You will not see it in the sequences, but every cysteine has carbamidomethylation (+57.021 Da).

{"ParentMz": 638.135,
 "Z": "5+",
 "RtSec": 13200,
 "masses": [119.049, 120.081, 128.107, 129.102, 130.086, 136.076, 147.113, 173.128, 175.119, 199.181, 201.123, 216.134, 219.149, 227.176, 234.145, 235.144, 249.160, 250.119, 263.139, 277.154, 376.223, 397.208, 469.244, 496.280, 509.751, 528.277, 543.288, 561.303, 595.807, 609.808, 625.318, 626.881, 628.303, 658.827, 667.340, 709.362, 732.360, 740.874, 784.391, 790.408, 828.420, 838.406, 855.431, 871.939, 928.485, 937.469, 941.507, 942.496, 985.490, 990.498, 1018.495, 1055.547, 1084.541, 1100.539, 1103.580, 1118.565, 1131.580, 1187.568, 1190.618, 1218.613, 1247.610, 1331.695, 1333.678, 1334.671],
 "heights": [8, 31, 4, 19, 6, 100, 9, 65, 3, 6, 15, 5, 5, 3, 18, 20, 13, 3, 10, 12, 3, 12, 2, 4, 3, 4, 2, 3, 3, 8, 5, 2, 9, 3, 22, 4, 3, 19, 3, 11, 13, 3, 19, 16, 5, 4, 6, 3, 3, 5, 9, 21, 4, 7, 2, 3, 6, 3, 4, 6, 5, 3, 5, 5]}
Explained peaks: y1 (147.113) | y2 (234.145) | y3 (397.208) | y4 (496.280) | y5 (625.318) | y9^2 (561.303) | y11 (1333.678) | y11^2 (667.340) | y12^2 (740.874) | y13^2 (790.408) | y14^2 (871.939) | y15^2 (928.485) | b2 (201.123) | b5 (543.288) | b8 (828.420) | b9 (941.507) | b10 (1055.547) | b10^2 (528.277) | b11 (1218.613) | b11^2 (609.808) | b12 (1331.695) | y1-18 (129.102) | y1-17 (130.086) | y2-18 (216.134) | y9-18 (1103.580) | y11-17^2 (658.827) | y12-17^2 (732.360) | a2 (173.128) | a11 (1190.618) | int LI-28 (199.181) | int LI (227.176) | int YV-28 (235.144) | int YL-28 (249.160) | int YV (263.139) | int YL (277.154) | int IYV (376.223) | int PDRPKD (709.362) | immonium F (120.081) | immonium Y (136.076) | y11 isotope (1334.671)
Shortlist:
* SLADRLGDLNYLIYVFPDRPKDEVYSK - high
Mods: none
Calculated monoisotopic mass: 3185.6397 Da
Backbone bonds with an ion: 17 of 26
Protein match: Signal transducer and activator of transcription 5B (STAT5B, P51692)
Residues: 655-681

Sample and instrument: This one is from Homo sapiens. Sample conditions: material: peripheral blood mononuclear cells; treatment: inflammatory stimulation; extract: cytoplasmic protein fraction; method: Q Exactive, shotgun LC-MS/MS. Proteolytic enzyme: trypsin. Frag. method: HCD.